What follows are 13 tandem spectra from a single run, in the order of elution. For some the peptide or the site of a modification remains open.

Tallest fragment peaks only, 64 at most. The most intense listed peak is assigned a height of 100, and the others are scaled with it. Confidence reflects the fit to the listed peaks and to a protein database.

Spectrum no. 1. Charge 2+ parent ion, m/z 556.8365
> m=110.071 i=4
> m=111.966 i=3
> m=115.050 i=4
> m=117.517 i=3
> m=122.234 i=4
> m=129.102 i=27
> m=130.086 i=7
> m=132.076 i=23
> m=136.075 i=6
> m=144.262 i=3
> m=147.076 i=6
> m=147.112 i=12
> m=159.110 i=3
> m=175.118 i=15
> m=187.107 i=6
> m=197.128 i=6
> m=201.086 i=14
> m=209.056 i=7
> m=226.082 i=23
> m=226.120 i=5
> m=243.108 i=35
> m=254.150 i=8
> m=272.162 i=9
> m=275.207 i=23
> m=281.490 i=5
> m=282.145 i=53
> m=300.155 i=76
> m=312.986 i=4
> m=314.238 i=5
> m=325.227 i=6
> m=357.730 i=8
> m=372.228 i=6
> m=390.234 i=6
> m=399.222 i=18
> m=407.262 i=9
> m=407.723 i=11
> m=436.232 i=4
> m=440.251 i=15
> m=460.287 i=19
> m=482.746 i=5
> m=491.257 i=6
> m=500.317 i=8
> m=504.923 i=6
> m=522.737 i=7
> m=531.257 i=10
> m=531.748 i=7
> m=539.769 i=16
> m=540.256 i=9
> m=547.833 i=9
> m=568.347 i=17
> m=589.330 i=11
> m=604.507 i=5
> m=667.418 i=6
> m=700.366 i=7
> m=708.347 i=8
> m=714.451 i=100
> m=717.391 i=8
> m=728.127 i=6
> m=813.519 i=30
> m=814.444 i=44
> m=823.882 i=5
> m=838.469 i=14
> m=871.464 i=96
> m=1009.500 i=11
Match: (ac)-ASVVPVKDKK
Chance of being right: 0.99
Other candidates: nothing close
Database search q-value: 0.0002
Source protein: Isoform 2 of ATP synthase F(0) complex subunit f, mitochondrial (ATP5MF, P56134-2)
Neutral mass: 1111.658 Da
Order not fixed by the main ion series: P5-K7
What each peak is:
- y1, 147.112
- y2, 275.207
- y3, 390.234
- y6, 714.451
- y6²⁺, 357.730
- y7, 813.519
- y7²⁺, 407.262
- y9²⁺, 500.317
- b2, 201.086
- b3, 300.155
- b4, 399.222
- b8, 838.469
- y1-H2O, 129.102
- y1-NH3, 130.086
- y3-H2O, 372.228
- b3-H2O, 282.145
- a3, 272.162
- prec-H2O²⁺, 547.833
- int. SV, 187.107
- int. VP, 197.128
- int. PVKD, 440.251
- int. PVKDK, 568.347
Further peaks fit a co-eluting peptide: NQGPQESVVR, 2+, precursor 557.29. Ions: y1 175.118, b2 243.108, y4 460.287, y5 589.330, y6 717.391, y7 814.444, y8 871.464

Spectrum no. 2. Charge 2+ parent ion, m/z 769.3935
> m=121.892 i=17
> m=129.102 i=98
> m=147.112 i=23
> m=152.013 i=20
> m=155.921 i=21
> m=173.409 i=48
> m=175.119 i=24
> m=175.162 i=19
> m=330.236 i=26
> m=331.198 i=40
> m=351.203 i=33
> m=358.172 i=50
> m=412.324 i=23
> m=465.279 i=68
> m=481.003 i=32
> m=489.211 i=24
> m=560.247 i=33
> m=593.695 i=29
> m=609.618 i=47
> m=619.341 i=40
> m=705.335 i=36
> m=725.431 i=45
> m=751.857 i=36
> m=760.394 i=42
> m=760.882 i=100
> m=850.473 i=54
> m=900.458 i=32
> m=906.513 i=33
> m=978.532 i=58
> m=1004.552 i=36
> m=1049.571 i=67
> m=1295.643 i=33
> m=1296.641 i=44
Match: GGKDMAQSIYRPSK
Chance of being right: 0.99
Other candidates: nothing close
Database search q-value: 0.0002
Source protein: SNW domain-containing protein 1 (SNW1, Q13573)
Neutral mass: 1536.772 Da
Order not fixed by the main ion series: G1-K3, S8-R11, P12-S13
What each peak is:
- y1, 147.112
- y3, 331.198
- y7, 850.473
- y8, 978.532
- y9, 1049.571
- y11, 1295.643
- b4, 358.172
- b5, 489.211
- b6, 560.247
- y1-H2O, 129.102
- prec-H2O²⁺, 760.394
- prec-NH3²⁺, 760.882
- y11+i, 1296.641

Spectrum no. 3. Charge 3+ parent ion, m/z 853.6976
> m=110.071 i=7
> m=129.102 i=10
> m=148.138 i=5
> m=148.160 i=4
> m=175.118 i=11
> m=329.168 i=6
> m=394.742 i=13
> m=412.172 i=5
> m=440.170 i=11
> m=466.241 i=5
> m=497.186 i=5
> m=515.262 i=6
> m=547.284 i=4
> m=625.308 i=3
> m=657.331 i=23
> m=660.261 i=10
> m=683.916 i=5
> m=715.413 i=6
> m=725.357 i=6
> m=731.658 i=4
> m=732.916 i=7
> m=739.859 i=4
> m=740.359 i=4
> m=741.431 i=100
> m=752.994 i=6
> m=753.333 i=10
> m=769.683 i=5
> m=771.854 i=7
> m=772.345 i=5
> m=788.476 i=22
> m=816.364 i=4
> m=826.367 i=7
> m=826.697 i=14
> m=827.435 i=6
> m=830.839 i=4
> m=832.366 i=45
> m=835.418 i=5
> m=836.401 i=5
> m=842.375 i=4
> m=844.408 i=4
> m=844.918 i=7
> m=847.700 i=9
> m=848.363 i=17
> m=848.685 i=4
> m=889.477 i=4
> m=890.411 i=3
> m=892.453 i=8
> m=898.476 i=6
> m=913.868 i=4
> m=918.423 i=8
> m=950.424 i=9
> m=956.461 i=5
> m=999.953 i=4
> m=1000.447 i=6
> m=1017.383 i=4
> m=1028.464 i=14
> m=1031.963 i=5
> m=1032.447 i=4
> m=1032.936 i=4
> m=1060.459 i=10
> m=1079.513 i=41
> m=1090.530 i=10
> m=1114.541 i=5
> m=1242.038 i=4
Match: GMGGHGYGGAGDASSGFHGGHFVHM(ox)R
Chance of being right: 0.90
Other candidates: nothing close
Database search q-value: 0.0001
Source protein: Heterogeneous nuclear ribonucleoprotein H3 (HNRNPH3, P31942)
Neutral mass: 2558.071 Da
Order not fixed by the main ion series: G1-H5, G8-D12, A13-H18, G20-M25
What each peak is:
- y1, 175.118
- y8, 956.461
- y14²⁺, 771.854
- y19²⁺, 950.424
- y20²⁺, 1031.963
- y21²⁺, 1060.459
- b5, 440.170
- b6, 497.186
- b7, 660.261
- b12, 1017.383
- b19²⁺, 830.839
- y8-CH4SO, 892.453
- y14-CH4SO²⁺, 739.859
- y19-CH4SO²⁺, 918.423
- y20-CH4SO²⁺, 999.953
- y21-CH4SO²⁺, 1028.464
- prec-CH4SO³⁺, 832.366
- prec-H2O³⁺, 847.700
- immonium H, 110.071
- y14-CH4SO²⁺+i, 740.359
- y20-CH4SO²⁺+i, 1000.447

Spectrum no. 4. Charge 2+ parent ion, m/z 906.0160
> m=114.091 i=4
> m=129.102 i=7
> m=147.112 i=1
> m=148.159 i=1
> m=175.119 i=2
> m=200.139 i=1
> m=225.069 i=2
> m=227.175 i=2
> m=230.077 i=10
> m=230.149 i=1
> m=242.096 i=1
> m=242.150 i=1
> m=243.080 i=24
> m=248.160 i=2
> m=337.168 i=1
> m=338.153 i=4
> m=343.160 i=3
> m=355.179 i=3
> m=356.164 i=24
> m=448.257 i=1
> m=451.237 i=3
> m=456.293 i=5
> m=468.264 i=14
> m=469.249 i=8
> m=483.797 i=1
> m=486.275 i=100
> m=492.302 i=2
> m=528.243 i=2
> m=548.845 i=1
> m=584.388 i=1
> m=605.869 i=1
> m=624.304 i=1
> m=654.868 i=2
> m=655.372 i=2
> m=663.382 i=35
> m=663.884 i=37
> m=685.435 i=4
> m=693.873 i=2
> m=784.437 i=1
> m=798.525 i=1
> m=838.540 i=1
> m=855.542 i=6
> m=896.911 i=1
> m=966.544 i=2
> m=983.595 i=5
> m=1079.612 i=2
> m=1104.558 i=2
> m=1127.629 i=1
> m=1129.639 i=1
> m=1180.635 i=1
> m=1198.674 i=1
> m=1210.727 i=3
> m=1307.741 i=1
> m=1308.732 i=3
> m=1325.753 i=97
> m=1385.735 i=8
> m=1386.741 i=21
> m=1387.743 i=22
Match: LLAVQKLEMWLQNPK
Chance of being right: 0.30
Other candidates: nothing close
Neutral mass: 1810.017 Da
What each peak is:
- y1, 147.112
- y4, 486.275
- b2, 227.175
- b11, 1325.753
- b11²⁺, 663.382
- b13²⁺, 784.437
- y1-H2O, 129.102
- y4-NH3, 469.249
- b11-H2O, 1307.741
- b11-NH3, 1308.732
- b11-NH3²⁺, 654.868
- int. LQ, 242.150
- b11-NH3²⁺+i, 655.372
- b11²⁺+i, 663.884

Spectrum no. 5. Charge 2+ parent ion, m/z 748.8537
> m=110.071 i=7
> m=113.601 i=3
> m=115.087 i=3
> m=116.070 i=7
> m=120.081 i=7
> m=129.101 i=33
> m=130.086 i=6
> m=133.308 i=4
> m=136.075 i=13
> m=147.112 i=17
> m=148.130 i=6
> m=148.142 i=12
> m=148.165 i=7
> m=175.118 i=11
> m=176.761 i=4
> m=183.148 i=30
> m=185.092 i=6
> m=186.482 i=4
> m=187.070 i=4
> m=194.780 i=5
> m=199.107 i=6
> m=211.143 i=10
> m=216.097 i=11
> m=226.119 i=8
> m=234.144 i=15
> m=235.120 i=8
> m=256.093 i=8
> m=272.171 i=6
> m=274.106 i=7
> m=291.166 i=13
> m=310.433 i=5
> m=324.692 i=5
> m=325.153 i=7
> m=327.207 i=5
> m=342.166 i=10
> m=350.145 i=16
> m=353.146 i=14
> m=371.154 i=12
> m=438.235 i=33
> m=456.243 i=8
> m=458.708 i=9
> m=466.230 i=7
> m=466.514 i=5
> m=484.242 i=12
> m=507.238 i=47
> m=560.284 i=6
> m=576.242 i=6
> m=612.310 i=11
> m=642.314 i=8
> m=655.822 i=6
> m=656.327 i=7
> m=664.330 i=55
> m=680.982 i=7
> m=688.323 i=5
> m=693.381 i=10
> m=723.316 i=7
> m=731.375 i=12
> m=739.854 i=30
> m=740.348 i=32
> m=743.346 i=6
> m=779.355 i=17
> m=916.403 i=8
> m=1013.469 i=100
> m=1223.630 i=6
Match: EGSPIPHDPEFGSK
Chance of being right: 0.99
Other candidates: nothing close
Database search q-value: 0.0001
Source protein: Forkhead box protein K1 (FOXK1, P85037)
Neutral mass: 1495.693 Da
Order not fixed by the main ion series: E1-G2, P9-E10
What each peak is:
- y1, 147.112
- y2, 234.144
- y3, 291.166
- y4, 438.235
- y6, 664.330
- y7, 779.355
- y8, 916.403
- y8²⁺, 458.708
- y9, 1013.469
- y9²⁺, 507.238
- y11, 1223.630
- y11²⁺, 612.310
- y12²⁺, 655.822
- b2, 187.070
- b3, 274.106
- b4, 371.154
- b5, 484.242
- y1-H2O, 129.101
- y1-NH3, 130.086
- b3-H2O, 256.093
- b4-H2O, 353.146
- b5-H2O, 466.230
- a5, 456.243
- prec-H2O²⁺, 739.854
- prec-NH3²⁺, 740.348
- int. PI-CO, 183.148
- int. SP, 185.092
- int. PI, 211.143
- int. PH, 235.120
- int. PHD, 350.145
- int. PIPHD, 560.284
- int. PHDPE, 576.242
- immonium H, 110.071
- immonium F, 120.081
- y12²⁺+i, 656.327

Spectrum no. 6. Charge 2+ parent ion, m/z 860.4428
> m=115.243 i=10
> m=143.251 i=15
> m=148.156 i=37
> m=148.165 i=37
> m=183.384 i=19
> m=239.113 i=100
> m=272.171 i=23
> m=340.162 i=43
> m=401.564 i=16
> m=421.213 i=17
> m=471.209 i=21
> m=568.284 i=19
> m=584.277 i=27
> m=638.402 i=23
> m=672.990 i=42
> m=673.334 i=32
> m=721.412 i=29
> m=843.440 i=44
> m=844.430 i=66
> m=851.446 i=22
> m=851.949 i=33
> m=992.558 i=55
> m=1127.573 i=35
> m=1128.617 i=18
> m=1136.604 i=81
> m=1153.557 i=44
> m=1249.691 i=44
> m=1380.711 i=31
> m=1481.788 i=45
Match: THTMLGSPEQPGVIPR
Chance of being right: 0.90
Other candidates: nothing close
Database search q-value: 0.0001
Source protein: Kinesin-like protein KIF22 (KIF22, Q14807)
Neutral mass: 1718.871 Da
Order not fixed by the main ion series: T1-H2, G6-S7, P8-Q10, P11-I14, P15-R16
What each peak is:
- y2, 272.171
- y6, 638.402
- y9, 992.558
- y11, 1136.604
- y12, 1249.691
- y13, 1380.711
- y14, 1481.788
- b2, 239.113
- b3, 340.162
- b4, 471.209
- b5, 584.277
- prec-H2O²⁺, 851.446
- prec-NH3²⁺, 851.949

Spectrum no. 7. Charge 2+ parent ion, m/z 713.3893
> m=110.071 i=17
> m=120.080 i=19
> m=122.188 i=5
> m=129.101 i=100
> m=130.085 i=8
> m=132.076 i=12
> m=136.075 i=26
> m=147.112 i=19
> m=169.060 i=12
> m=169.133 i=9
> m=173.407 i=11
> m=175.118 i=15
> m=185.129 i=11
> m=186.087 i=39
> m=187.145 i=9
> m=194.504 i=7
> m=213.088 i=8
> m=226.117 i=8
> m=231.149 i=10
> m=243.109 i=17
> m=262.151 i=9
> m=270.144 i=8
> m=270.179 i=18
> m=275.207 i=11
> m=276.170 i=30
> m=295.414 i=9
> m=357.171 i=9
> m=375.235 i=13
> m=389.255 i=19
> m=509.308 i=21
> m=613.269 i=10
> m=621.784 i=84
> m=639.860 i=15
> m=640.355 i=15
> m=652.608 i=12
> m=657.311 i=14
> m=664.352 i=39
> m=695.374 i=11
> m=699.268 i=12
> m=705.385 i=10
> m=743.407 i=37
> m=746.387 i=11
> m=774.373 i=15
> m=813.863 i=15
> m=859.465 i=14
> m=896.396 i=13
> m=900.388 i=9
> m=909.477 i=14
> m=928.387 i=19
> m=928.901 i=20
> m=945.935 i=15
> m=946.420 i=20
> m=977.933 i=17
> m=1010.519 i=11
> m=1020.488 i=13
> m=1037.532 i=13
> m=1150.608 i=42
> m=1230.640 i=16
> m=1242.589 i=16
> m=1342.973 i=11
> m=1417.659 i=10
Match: FKLQDVADSFKK
Chance of being right: 0.99
Other candidates: nothing close
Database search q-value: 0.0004
Neutral mass: 1424.764 Da
Order not fixed by the main ion series: D5-V6, A7-D8, S9-F10
What each peak is:
- y1, 147.112
- y2, 275.207
- y4, 509.308
- y6, 695.374
- y8, 909.477
- y9, 1037.532
- y10, 1150.608
- y11²⁺, 639.860
- b2, 276.170
- b3, 389.255
- y1-H2O, 129.101
- y1-NH3, 130.085
- y9-NH3, 1020.488
- immonium F, 120.080
- y11²⁺+i, 640.355

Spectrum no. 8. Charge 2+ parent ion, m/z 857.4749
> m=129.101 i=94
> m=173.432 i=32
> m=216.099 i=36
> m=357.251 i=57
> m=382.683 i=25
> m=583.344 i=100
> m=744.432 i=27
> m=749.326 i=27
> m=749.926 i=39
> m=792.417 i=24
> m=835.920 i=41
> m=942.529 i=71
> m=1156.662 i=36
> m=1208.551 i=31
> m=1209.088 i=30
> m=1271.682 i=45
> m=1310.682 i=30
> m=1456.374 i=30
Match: SQKVDTLPYVPEPIK
Chance of being right: 0.90
Other candidates: nothing close
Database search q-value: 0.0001
Source protein: Protein ELYS (AHCTF1, Q8WYP5)
Neutral mass: 1712.935 Da
Order not fixed by the main ion series: S1-Q2, K3-V4, T6-L7, P8-V10, P11-E12, P13-K15
What each peak is:
- y3, 357.251
- y5, 583.344
- y8, 942.529
- y10, 1156.662
- y11, 1271.682
- y13²⁺, 749.926
- b2, 216.099
- y1-H2O, 129.101

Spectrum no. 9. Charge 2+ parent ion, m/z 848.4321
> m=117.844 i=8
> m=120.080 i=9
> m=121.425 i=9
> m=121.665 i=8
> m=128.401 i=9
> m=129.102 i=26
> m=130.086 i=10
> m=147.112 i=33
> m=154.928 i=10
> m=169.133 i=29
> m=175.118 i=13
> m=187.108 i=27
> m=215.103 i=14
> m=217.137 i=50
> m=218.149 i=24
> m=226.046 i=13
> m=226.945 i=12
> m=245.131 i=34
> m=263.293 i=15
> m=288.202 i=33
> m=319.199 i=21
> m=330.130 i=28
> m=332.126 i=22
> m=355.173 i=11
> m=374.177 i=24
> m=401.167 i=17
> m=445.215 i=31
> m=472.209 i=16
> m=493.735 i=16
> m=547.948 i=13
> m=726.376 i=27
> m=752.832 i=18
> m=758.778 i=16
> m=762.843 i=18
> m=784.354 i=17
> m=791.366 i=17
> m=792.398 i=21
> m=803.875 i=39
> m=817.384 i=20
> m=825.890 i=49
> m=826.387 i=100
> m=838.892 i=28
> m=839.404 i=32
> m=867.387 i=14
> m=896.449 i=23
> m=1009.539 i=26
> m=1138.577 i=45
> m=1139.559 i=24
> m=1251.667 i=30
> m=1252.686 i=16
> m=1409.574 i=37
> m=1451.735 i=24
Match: IMEAIELYREETAK
Chance of being right: 0.99
Other candidates: nothing close
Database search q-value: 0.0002
Source protein: WD repeat-containing protein 3 (WDR3, Q9UNX4)
Neutral mass: 1694.850 Da
Order not fixed by the main ion series: I1-M2, Y8-E11
What each peak is:
- y1, 147.112
- y2, 218.149
- y3, 319.199
- y7, 896.449
- y8, 1009.539
- y9, 1138.577
- y10, 1251.667
- y12, 1451.735
- y12²⁺, 726.376
- b2, 245.131
- b3, 374.177
- b4, 445.215
- y1-H2O, 129.102
- y1-NH3, 130.086
- a2, 217.137
- int. MEA, 332.126

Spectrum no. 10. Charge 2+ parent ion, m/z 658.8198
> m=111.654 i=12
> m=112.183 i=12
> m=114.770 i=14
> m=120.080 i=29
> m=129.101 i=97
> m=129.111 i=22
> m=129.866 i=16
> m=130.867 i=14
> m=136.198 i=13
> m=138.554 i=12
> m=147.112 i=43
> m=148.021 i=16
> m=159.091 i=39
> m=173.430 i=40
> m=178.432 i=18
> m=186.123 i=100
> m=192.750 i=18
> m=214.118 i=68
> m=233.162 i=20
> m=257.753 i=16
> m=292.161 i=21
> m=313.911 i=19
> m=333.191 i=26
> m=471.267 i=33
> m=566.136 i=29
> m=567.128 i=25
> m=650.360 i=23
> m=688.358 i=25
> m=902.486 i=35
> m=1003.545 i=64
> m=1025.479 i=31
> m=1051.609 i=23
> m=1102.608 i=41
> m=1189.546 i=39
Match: KYEMDFGIWK
Chance of being right: 0.90
Other candidates: nothing close
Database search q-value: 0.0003
Source protein: Nuclear pore complex protein Nup107 (NUP107, P57740)
Neutral mass: 1315.625 Da
Order not fixed by the main ion series: K1-Y2, E3-D5, F6-I8
What each peak is:
- y1, 147.112
- y2, 333.191
- y5, 650.360
- y8, 1025.479
- b2, 292.161
- y1-H2O, 129.101
- immonium F, 120.080
- immonium W, 159.091

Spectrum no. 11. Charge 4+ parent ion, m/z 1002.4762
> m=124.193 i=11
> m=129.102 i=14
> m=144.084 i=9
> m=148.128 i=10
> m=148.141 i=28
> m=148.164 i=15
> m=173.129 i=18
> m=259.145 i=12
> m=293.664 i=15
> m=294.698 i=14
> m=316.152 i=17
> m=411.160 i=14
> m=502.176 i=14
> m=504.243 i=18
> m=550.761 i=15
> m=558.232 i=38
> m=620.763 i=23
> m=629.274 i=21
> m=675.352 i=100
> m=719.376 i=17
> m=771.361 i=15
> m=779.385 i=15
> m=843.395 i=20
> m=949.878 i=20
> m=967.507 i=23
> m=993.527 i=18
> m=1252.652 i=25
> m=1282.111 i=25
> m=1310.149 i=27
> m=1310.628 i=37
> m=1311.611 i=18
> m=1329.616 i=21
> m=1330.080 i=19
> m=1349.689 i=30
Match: EGSHFPGPFMTSIGPAESHPHTPQMPPSTPSSSFLTTK
Chance of being right: 0.60
Other candidates: nothing close
Neutral mass: 4005.876 Da
What each peak is:
- y9, 967.507
- y12, 1252.652
- y13, 1349.689
- y13²⁺, 675.352
- y25²⁺, 1310.149
- b4, 411.160
- b5, 558.232
- b25²⁺, 1329.616
- y1-H2O, 129.102
- b12-H2O²⁺, 629.274

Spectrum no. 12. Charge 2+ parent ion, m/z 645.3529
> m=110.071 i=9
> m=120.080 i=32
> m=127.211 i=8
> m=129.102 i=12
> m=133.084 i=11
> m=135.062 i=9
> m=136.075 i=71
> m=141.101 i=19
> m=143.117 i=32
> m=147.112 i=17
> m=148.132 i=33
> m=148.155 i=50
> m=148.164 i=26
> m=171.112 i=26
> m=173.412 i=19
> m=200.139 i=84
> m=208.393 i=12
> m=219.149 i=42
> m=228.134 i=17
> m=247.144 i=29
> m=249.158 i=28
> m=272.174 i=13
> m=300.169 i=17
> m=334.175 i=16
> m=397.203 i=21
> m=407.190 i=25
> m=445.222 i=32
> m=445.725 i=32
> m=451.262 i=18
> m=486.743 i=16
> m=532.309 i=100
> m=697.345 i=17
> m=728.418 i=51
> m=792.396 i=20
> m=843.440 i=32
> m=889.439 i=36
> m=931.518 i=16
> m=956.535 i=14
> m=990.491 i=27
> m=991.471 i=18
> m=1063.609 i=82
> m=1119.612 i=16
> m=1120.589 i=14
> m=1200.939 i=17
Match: GIYIDPEILEK
Chance of being right: 0.99
Other candidates: nothing close
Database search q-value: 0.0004
Source protein: Centromere protein I (CENPI, Q92674)
Neutral mass: 1288.691 Da
Order not fixed by the main ion series: G1-I2, P6-E10
What each peak is:
- y1, 147.112
- y6, 728.418
- y7, 843.440
- y8, 956.535
- y9, 1119.612
- b2, 171.112
- b3, 334.175
- y1-H2O, 129.102
- a2, 143.117
- immonium Y, 136.075

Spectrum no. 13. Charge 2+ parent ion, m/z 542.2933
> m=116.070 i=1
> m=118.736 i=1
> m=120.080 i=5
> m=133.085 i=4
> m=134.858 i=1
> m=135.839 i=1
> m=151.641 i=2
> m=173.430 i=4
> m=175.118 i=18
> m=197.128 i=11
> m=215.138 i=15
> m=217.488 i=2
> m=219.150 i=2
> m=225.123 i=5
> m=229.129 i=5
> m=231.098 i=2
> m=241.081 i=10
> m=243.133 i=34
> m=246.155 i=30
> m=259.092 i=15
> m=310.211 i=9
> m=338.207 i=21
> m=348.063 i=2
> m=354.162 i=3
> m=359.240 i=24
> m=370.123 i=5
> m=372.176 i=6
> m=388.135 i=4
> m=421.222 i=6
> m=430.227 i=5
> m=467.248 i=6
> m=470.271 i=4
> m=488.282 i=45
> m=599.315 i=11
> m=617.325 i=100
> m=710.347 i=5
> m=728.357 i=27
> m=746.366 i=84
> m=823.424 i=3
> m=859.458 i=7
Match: (pyro)-QEILSNAGLR
Chance of being right: 0.90
Other candidates: nothing close
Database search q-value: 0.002
Source protein: Probable bifunctional dTTP/UTP pyrophosphatase/methyltransferase protein (ASMTL, O95671)
Neutral mass: 1082.572 Da
Order not fixed by the main ion series: Q1-E2, S5-L9
What each peak is:
- y1, 175.118
- b2, 241.081
- b3, 354.162
- b4, 467.248

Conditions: Taxonomy: Homo sapiens. Recorded for this sample: strain: HaCaT; material: keratinocyte cell lysate; medium: DMEM with 10% fetal bovine serum. Peptides were produced with trypsin as the protease. The measurements used Orbitrap Fusion as the mass spectrometer and HCD for fragmentation.